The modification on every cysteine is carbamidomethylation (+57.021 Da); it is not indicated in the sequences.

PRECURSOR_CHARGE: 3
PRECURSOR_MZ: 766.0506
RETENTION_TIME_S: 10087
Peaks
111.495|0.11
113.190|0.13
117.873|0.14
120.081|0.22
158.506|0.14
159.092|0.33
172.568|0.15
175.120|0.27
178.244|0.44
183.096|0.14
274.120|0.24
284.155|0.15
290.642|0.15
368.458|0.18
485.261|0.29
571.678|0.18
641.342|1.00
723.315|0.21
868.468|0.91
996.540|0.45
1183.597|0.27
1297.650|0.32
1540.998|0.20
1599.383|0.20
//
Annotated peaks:
- 175.120: y1 +R
- 641.342: y5
- 868.468: y7 +NL
- 996.540: y8 +Q
- 1297.650: y10 +DW
- 284.155: y4-NH3^2+
- 120.081: immonium F
- 159.092: immonium W
Sequence: NSNEGLSALLDWQNLGVFYR (fairly high)
Modifications: none | Molecular formula: C103H154N28O32 | Monoisotopic mass: 2295.1284 Da | Cleavages seen: 5 of 19 | Source protein: Glycogen [starch] synthase (gsy-1, Q9U2D9) | Location: 608-627 | Organism: Caenorhabditis elegans | Order not fixed by the main ion series: N1-L10, D11-W12, N14-L15, G16-Y19

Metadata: Sample species: Caenorhabditis elegans. Conditions of this sample: material: whole body; genotype: wild type; treatment: Pseudomonas lurida MYb11; time: 12 h post L4 (young adult); medium: peptone-free medium plates. The digesting enzyme was trypsin. Run on Orbitrap Fusion Lumos, fragmented with HCD.